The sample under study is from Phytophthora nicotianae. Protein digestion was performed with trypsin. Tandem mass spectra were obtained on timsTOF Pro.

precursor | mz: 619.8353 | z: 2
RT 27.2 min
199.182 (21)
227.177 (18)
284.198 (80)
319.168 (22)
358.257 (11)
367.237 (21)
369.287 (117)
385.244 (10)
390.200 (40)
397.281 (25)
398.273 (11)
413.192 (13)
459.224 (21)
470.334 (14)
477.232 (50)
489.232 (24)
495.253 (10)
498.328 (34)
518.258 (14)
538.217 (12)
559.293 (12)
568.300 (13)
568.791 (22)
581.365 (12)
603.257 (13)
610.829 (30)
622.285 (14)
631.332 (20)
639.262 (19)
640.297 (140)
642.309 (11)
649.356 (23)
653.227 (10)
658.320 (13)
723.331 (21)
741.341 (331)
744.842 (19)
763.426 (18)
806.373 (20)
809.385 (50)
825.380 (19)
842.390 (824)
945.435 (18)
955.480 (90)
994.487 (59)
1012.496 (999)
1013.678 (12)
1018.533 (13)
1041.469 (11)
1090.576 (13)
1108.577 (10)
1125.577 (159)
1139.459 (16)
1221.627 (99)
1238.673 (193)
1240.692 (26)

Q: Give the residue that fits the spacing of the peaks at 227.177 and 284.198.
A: gap=57.021; residue=glycine (G); residue mass=57.021

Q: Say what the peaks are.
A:
390.20	y4
477.23	y5
640.30	y6
741.34	y7
842.39	y8
955.48	y9
1012.50	y10
1125.58	y11
227.18	b2
284.20	b3
397.28	b4
498.33	b5
459.22	y5-H2O
622.29	y6-H2O
723.33	y7-H2O
413.19	y8-NH3^2+
994.49	y10-H2O
581.37	b6-H2O
199.18	a2
369.29	a4
470.33	a5
610.83	p-H2O^2+
1238.67	p
385.24	internal-LGIT

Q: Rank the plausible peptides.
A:
- LLGITTYSADGK (0.99)

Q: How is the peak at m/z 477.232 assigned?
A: The peak at m/z 477.232 comes from y5, that is, the last 5 residues (SADGK), charge 1+.

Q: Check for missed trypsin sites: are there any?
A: None present.

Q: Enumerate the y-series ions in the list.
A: y4, y5, y6, y7, y8, y9, y10 and y11.